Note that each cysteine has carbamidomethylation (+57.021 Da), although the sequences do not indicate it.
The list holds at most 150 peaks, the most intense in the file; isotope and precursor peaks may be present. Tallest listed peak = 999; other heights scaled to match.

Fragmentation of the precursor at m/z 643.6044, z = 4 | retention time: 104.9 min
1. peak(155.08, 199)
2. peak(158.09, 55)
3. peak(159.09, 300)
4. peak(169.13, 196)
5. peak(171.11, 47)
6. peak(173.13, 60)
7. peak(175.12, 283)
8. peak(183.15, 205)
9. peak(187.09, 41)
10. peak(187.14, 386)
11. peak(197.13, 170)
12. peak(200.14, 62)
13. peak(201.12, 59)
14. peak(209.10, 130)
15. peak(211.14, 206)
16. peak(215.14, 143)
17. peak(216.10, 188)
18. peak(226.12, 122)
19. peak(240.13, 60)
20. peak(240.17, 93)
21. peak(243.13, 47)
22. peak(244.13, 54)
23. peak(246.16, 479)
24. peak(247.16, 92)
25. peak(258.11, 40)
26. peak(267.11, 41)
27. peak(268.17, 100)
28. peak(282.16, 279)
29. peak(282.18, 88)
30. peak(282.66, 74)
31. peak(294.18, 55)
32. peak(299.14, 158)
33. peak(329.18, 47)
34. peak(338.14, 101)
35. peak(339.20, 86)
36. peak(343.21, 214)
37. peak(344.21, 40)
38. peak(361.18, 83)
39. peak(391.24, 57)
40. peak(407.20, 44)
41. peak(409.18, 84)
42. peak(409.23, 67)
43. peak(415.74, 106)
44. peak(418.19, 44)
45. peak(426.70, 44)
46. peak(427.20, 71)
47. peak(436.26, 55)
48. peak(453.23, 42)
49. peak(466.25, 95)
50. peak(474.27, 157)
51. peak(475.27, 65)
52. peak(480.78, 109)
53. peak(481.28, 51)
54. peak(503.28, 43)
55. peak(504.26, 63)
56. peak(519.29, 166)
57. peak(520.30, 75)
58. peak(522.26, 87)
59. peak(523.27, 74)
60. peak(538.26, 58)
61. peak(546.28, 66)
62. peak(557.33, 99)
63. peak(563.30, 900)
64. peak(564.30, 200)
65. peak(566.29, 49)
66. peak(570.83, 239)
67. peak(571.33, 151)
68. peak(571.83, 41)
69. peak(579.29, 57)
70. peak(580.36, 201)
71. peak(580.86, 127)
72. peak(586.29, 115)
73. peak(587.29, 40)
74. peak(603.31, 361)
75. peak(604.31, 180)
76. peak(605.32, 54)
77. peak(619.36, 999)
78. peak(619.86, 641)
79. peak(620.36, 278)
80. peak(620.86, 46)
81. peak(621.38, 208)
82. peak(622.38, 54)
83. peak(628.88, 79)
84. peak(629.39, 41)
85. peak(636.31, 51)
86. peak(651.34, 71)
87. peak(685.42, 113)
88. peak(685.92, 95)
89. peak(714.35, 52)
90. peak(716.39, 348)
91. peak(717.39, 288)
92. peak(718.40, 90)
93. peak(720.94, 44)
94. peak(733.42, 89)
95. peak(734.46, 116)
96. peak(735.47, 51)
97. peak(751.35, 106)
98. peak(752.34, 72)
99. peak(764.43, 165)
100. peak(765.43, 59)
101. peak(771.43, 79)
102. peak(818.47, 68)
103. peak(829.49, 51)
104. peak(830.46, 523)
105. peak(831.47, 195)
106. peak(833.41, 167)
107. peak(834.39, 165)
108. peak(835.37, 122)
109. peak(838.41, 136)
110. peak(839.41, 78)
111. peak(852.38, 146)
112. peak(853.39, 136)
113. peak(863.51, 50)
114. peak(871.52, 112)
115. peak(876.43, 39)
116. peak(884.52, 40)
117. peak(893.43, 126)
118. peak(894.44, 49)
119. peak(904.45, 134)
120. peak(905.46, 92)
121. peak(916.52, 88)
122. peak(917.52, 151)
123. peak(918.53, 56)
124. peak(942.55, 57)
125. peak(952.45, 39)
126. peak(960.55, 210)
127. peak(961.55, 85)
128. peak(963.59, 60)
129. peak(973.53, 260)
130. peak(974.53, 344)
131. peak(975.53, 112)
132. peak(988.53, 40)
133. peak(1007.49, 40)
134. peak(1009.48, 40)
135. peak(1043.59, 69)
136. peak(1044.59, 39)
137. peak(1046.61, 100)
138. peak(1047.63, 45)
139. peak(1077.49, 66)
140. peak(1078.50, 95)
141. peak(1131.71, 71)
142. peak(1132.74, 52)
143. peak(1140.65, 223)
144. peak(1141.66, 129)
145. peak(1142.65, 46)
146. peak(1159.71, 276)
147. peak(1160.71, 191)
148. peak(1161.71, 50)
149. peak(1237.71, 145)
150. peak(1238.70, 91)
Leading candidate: TLDKYSQGLTNLPPTAHIGYLLR
Confidence: strong
Runners-up: none close
Modifications: none
Monoisotopic mass: 2570.3857 Da
Matched intensity: 29%
Bonds covered: 10 of 22
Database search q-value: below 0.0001
Neutral mass: 2570.388 Da
Fragment assignments: 158.09 (y1-NH3) | 175.12 (y1) | 187.14 (a2) | 197.13 (b2-H2O) | 215.14 (b2) | 329.18 (int. LTN) | 407.20 (int. PTAH) | 436.26 (y7 2+) | 504.26 (int. PPTAH) | 570.83 (y10 2+) | 571.33 (y10 2+ isotope) | 571.83 (y10 2+ 2nd isotope) | 603.31 (b5-H2O) | 604.31 (b5-H2O isotope) | 605.32 (b5-H2O 2nd isotope) | 619.36 (y11 2+) | 619.86 (y11 2+ isotope) | 620.36 (y11 2+ 2nd isotope) | 620.86 (y11 2+ 3rd isotope) | 621.38 (y5) | 622.38 (y5 isotope) | 734.46 (y6) | 871.52 (y7) | 893.43 (b8) | 894.44 (b8 isotope) | 942.55 (y8) | 1043.59 (y9) | 1044.59 (y9 isotope) | 1140.65 (y10) | 1141.66 (y10 isotope) | 1142.65 (y10 2nd isotope) | 1237.71 (y11) | 1238.70 (y11 isotope)
Likely also present: LPLAAMRPLPVPLAGSSAPGIPGPHR/4 at m/z 643.87, with 211.14 (b2) | 409.23 (y3) | 466.25 (y4) | 563.30 (y5) | 830.46 (y8) | 963.59 (b9) | 988.53 (y10) | 1159.71 (b11)

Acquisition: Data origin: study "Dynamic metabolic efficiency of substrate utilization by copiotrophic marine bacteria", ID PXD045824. Species listed for the study: Alteromonas macleodii and Ruegeria pomeroyi DSS-3. Sample details: strain: DSS-3; material: cells; medium: acetate. Proteolysis: trypsin. Instrument = Orbitrap Fusion.